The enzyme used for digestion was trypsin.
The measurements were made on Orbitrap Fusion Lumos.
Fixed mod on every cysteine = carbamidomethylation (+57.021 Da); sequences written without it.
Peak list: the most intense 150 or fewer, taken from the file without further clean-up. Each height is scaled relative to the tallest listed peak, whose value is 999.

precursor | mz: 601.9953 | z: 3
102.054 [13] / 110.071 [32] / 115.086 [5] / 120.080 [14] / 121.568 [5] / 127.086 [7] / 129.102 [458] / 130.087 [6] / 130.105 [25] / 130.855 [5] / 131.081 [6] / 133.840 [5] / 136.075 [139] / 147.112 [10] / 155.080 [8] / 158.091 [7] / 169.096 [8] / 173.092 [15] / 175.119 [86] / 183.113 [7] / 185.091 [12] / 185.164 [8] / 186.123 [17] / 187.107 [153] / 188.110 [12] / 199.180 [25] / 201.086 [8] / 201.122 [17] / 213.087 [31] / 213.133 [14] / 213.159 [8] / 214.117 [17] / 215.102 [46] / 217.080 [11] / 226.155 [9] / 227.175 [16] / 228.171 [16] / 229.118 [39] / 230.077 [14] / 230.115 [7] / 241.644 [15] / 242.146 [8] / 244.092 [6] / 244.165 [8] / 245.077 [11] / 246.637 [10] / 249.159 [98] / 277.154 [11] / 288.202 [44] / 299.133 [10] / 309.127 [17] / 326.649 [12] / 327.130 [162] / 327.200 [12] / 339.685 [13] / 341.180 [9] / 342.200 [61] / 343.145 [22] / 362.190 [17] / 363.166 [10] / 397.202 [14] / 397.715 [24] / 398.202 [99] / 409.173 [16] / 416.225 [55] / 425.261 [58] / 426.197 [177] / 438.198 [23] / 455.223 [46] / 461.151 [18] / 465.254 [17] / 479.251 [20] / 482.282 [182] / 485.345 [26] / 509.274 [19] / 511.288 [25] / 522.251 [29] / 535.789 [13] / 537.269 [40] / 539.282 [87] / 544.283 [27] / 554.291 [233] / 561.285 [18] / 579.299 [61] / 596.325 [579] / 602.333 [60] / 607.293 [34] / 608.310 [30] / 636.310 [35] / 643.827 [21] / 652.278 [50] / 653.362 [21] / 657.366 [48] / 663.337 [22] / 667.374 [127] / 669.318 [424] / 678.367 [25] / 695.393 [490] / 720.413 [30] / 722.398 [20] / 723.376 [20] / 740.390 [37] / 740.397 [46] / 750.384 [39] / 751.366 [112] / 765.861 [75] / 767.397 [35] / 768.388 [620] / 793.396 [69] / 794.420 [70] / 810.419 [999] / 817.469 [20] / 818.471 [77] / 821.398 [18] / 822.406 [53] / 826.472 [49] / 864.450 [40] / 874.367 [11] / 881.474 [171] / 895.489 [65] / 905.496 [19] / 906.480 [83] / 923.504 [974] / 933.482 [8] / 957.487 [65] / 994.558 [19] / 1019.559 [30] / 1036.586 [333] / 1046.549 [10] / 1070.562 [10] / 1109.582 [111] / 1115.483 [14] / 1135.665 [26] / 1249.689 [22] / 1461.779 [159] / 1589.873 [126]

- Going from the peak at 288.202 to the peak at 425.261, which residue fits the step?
  Gap: 137.059 | Match: histidine (H) | Residue mass: 137.059

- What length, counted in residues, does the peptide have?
  16 residues long.

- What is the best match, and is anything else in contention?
  DVKPDNVLLDVNGHIR - 99%

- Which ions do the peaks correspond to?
    810.42 y7
  923.50 y8
  768.39 b7
  596.33 y5
  695.39 y6
  669.32 b6
  1036.59 y9
  482.28 y4
  426.20 internal PDNV
  881.47 b8
  327.13 internal PDN
  1461.78 y13
  187.11 a2
  1589.87 y14
  751.37 b7-NH3
  1109.58 b10
  539.28 internal PDNVL
  175.12 y1
  906.48 y8-NH3
  793.40 y7-NH3
  579.30 y5-NH3
  342.20 internal LLD
  425.26 y3
  215.10 b2
  455.22 internal KPDN
  288.20 y2
  864.45 b8-NH3
  537.27 b5-H2O
  229.12 internal LD
  740.39 a7
  110.07 imm. H
  213.09 internal PD
  1019.56 y9-NH3
  1135.67 y10
  199.18 internal LL-CO
  678.37 y6-NH3
  1249.69 y11
  905.50 y8-H2O
  994.56 b9
  214.12 internal NV
  309.13 internal NGH
  465.25 y4-NH3
  186.12 internal NV-CO
  201.12 internal LD-CO
  227.18 internal LL
  228.17 internal VK
  241.64 y4++
  230.08 internal DN
  397.20 y7-NH3++
  213.13 y3++
  339.69 y6-NH3++
  185.09 internal PD-CO
  326.65 b6-NH3++
  327.20 internal NVL
  188.11 a2 isotope
  226.16 internal KP
  341.18 internal KPD
  213.16 internal VL
  242.15 y4++ isotope
  185.16 internal VL-CO
  158.09 y1-NH3